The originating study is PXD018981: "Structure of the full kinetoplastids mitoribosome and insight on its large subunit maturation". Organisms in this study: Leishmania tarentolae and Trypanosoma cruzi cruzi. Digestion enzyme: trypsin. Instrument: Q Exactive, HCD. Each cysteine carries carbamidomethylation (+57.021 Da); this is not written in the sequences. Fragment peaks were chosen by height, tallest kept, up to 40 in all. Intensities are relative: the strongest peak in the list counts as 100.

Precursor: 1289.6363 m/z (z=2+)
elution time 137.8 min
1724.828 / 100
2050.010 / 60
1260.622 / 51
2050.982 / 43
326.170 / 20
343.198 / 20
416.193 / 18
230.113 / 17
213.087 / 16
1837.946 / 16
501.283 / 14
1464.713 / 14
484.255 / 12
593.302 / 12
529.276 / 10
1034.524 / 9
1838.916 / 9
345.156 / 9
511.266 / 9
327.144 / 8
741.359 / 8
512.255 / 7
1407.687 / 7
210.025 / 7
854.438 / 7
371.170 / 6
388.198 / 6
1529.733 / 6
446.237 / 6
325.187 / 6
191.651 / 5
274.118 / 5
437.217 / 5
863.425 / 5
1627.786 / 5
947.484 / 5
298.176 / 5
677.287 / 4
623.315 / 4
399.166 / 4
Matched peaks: [(446.237, "y4"), (593.302, "y5"), (947.484, "y9"), (1034.524, "y10"), (1260.622, "y12"), (1407.687, "y13"), (1464.713, "y14"), (1627.786, "y15"), (1724.828, "y16"), (2050.010, "y19"), (274.118, "b2"), (345.156, "b3"), (416.193, "b4"), (529.276, "b5"), (741.359, "b7"), (854.438, "b8"), (327.144, "b3-H2O"), (511.266, "b5-H2O"), (388.198, "a4"), (501.283, "a5"), (213.087, "int PD"), (230.113, "int SAA"), (298.176, "int PTV"), (326.170, "int LPD"), (343.198, "int SAAL")]
Candidate peptides:
#1 WSAALPDIPYGFPESGPTVFAAER - 99%
Explained intensity: 76%
Cleavages seen: 14 of 23
Protein: Uncharacterized protein (LtaPh_2009600, A0A640KKF8)
Protein's organism: Leishmania tarentolae
Neutral mass: 2577.258 Da